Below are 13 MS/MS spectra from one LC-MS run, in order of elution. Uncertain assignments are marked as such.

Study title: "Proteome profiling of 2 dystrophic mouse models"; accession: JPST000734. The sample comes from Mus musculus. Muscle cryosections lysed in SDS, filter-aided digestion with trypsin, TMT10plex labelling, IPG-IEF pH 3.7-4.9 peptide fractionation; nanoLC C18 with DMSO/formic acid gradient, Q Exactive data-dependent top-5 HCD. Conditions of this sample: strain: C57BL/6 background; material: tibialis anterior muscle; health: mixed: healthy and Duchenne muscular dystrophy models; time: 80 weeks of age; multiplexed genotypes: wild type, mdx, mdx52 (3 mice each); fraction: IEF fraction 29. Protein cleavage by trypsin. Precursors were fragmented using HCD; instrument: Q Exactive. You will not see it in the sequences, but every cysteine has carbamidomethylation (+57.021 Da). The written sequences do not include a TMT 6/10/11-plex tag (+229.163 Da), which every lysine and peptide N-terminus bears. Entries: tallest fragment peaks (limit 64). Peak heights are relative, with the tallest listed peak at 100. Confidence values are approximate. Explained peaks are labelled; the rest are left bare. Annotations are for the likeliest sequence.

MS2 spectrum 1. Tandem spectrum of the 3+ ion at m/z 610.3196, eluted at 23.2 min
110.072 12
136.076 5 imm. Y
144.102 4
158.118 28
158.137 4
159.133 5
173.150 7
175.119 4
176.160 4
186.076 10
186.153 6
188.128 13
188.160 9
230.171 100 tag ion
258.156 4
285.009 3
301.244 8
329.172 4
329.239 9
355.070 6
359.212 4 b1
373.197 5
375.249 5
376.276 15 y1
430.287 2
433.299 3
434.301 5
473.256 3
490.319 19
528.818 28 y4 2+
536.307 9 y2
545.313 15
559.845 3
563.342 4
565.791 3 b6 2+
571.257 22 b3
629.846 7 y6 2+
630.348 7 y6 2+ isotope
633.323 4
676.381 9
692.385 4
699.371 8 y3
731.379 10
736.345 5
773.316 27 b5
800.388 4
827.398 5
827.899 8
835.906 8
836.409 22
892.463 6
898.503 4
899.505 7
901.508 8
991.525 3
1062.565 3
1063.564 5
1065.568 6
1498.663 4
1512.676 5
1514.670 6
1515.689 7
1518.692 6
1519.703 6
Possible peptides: {"EDD(-h2o)SDKYCK": 0.45, "ED(-h2o)DSDKYCK": 0.45}
The peaks do not settle the modification site.

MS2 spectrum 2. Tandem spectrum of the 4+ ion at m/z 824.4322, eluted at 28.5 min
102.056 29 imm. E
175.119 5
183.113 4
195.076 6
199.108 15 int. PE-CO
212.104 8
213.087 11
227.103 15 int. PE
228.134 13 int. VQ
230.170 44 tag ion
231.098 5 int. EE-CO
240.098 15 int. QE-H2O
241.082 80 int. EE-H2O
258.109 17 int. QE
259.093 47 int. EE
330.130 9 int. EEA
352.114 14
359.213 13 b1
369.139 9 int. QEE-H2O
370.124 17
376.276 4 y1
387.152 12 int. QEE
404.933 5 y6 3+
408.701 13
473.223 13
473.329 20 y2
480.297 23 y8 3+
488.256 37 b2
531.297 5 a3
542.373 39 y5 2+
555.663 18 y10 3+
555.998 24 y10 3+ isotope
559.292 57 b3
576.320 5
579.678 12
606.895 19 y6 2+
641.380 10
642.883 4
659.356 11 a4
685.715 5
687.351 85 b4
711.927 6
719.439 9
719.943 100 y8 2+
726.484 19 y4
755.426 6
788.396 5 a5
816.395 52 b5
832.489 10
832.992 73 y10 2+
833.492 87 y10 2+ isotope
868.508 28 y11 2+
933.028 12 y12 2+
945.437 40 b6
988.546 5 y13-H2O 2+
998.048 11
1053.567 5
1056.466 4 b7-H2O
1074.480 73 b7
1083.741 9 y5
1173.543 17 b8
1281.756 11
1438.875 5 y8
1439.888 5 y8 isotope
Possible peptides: {"EEAQEEEVQEEAPEPEEKPRPK": 0.99}

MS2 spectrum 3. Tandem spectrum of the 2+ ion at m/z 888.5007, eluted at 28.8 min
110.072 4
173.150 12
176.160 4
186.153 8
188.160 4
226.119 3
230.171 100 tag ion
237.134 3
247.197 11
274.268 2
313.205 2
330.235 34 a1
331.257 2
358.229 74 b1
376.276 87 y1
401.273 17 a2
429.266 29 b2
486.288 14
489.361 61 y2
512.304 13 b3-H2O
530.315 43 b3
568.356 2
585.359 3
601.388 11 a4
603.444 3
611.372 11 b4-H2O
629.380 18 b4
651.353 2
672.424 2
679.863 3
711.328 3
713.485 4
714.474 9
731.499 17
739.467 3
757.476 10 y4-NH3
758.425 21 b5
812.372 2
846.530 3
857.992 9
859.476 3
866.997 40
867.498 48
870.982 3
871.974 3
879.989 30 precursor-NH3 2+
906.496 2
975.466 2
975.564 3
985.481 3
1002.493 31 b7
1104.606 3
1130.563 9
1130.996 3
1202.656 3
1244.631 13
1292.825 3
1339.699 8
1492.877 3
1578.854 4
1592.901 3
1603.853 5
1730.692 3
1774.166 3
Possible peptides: {"QATVEEDQ(deam)RIK": 0.90}

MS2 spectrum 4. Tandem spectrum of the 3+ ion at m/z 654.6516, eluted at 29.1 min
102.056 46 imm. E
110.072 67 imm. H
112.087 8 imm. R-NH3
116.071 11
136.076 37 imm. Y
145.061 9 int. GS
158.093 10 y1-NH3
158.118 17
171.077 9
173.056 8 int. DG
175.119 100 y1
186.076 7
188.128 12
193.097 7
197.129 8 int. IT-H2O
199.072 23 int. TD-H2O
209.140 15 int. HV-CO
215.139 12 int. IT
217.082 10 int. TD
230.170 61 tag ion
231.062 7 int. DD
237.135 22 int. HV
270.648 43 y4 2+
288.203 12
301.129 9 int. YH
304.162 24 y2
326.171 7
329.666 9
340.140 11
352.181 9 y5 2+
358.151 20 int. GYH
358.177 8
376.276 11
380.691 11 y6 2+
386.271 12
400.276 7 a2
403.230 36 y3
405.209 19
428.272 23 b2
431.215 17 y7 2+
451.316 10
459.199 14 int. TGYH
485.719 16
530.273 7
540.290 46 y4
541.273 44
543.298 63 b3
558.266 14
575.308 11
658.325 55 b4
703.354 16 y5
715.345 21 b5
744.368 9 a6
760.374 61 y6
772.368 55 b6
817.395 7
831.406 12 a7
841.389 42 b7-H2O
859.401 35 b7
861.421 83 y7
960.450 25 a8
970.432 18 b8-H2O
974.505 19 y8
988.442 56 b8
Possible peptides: {"PTDDGGSEITGYHVER": 0.99}

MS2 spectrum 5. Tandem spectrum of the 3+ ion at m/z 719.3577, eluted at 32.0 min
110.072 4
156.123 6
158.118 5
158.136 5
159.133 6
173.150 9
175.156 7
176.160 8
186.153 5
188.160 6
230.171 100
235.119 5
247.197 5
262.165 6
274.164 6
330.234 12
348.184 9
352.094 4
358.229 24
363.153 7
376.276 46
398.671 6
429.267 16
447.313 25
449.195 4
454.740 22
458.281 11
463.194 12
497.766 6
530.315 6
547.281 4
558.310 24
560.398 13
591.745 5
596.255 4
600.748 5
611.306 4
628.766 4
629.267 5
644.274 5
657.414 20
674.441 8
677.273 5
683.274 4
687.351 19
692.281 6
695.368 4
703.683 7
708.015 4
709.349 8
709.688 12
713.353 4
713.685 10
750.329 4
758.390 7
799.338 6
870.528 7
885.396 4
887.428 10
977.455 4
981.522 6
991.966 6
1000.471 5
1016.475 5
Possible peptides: no peptide assigned

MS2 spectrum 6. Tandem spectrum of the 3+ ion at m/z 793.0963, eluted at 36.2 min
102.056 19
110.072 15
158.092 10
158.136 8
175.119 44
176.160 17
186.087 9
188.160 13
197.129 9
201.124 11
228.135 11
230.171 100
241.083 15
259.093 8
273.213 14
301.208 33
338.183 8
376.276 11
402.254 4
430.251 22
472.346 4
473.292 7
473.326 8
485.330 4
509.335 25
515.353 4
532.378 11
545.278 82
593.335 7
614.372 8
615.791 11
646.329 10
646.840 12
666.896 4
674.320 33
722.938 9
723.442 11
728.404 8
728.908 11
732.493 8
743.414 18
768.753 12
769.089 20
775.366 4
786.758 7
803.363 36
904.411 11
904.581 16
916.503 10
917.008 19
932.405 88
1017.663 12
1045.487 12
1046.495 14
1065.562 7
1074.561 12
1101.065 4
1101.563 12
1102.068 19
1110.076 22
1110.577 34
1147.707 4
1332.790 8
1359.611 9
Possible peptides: unidentified

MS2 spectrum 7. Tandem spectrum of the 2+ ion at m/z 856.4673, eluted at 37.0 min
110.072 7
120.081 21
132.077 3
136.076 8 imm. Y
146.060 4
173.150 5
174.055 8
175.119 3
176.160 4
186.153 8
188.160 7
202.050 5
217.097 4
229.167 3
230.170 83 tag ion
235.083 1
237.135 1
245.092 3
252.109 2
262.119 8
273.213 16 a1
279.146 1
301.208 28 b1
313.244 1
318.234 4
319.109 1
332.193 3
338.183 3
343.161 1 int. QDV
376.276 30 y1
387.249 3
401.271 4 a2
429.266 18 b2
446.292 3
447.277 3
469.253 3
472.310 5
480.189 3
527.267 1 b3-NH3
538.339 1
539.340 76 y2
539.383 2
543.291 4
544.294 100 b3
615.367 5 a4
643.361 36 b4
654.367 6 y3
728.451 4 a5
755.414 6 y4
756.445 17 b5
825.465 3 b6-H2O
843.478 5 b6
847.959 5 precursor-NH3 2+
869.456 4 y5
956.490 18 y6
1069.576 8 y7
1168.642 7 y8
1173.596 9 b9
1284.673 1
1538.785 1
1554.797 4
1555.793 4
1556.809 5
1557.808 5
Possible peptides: {"AQDVISNTN(deam)YK": 0.99}

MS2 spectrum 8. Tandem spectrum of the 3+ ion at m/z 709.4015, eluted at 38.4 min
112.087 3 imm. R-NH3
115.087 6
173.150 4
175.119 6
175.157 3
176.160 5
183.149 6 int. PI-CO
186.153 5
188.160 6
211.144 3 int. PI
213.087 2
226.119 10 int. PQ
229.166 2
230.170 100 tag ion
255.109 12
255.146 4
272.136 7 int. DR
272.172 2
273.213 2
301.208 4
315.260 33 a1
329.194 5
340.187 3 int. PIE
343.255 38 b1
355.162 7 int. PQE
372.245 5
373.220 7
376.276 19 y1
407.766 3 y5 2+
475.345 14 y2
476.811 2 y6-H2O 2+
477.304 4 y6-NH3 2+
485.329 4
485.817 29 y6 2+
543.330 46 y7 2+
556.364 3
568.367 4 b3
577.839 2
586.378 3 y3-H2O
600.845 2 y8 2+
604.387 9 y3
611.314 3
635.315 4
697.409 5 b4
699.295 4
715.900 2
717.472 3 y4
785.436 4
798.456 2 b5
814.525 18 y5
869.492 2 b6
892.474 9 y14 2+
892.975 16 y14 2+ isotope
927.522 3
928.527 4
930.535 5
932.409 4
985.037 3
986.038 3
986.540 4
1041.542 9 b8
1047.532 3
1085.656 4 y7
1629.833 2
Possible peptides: {"LPQETAGN(deam)DRPIEVK": 0.99}

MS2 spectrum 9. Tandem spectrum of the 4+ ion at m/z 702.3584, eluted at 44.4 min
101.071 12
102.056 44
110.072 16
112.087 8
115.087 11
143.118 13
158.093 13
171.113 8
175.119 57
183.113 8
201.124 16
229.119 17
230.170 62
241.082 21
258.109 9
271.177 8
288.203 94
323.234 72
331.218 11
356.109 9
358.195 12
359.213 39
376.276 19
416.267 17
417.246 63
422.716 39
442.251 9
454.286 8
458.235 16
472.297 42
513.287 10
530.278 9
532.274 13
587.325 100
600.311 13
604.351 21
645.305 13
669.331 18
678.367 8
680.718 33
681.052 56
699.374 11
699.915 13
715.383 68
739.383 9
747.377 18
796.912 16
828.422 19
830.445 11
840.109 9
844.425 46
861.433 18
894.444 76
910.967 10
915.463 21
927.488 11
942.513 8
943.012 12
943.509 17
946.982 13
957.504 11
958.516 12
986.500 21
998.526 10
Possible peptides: not identified

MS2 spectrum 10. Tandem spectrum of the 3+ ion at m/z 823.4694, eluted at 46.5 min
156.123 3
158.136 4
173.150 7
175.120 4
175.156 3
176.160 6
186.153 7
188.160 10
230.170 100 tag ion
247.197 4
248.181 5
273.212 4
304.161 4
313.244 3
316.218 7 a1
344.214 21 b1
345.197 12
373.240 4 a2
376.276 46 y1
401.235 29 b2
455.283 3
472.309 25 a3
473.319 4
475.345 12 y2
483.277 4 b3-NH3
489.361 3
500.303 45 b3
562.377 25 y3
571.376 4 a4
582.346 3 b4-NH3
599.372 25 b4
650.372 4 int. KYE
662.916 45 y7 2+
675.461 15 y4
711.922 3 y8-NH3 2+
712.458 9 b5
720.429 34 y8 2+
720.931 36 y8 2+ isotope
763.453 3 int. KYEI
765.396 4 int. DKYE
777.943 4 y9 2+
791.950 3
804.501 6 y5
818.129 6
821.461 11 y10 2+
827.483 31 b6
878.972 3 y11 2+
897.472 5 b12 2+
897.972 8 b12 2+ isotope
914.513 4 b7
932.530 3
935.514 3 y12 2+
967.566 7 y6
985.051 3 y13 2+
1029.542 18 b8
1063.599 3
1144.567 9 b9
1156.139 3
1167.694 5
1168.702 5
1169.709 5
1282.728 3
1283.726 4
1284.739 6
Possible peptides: {"NGVVLDSN(deam)DKYEISVK": 0.99}

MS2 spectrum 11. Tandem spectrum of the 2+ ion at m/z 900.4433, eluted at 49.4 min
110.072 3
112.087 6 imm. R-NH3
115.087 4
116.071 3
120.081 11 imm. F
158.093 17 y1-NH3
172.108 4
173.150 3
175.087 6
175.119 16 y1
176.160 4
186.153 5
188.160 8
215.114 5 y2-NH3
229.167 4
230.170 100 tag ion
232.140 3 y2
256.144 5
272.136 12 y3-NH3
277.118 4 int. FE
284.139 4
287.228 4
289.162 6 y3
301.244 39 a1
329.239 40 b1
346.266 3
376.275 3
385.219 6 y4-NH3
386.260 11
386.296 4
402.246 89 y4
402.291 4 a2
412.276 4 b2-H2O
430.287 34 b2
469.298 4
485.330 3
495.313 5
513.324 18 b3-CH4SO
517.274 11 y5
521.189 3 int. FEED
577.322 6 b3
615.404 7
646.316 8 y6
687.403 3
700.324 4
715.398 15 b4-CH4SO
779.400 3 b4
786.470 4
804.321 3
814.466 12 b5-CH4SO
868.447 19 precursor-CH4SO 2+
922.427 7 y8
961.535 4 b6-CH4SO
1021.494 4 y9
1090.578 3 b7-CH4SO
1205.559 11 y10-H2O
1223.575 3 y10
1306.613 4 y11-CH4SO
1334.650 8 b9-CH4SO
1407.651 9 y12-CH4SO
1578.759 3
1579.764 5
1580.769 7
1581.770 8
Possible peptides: {"VTM(ox)W(ox)VFEEDIGGR": 0.90}

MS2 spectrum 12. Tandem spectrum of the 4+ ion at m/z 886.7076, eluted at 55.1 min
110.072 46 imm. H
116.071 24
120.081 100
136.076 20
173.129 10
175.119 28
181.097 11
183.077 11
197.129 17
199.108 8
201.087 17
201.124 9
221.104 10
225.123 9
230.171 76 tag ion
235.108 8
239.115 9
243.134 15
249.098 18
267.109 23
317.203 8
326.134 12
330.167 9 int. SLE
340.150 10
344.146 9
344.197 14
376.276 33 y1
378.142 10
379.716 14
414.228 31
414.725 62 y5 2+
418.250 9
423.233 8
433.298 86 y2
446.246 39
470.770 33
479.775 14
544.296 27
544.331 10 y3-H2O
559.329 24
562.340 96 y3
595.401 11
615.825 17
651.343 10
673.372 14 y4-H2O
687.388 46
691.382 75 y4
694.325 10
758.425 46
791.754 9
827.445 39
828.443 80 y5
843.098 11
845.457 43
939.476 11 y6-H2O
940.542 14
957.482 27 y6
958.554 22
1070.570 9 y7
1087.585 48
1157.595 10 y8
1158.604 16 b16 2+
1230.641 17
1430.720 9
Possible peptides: {"VEQEKCELQAALEEAEASLEHEEGK": 0.45, "VEQEKCEIQAALEEAEASLEHEEGK": 0.45}
Leucine and isoleucine cannot be told apart here.

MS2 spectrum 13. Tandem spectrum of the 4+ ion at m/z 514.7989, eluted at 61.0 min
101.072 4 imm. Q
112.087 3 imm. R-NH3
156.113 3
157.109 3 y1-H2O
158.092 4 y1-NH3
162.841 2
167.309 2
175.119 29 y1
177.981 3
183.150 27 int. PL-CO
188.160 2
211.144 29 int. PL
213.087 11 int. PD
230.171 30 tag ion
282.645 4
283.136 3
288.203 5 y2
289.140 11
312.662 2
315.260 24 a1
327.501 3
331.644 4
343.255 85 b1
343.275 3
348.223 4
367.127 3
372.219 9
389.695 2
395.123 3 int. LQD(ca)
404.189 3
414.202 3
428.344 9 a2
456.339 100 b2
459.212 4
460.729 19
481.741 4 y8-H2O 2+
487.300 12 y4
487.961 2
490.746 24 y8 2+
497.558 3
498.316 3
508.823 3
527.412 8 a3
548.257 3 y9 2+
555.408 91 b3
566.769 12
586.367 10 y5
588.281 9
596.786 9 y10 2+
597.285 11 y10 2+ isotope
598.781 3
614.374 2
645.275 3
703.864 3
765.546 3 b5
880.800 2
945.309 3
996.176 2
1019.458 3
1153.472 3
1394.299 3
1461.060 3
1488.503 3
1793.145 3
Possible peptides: {"LLVPLVPDLQDVAQLR with a calcium ion in place of two protons (+37.947 Da) (unlocalised)": 0.90}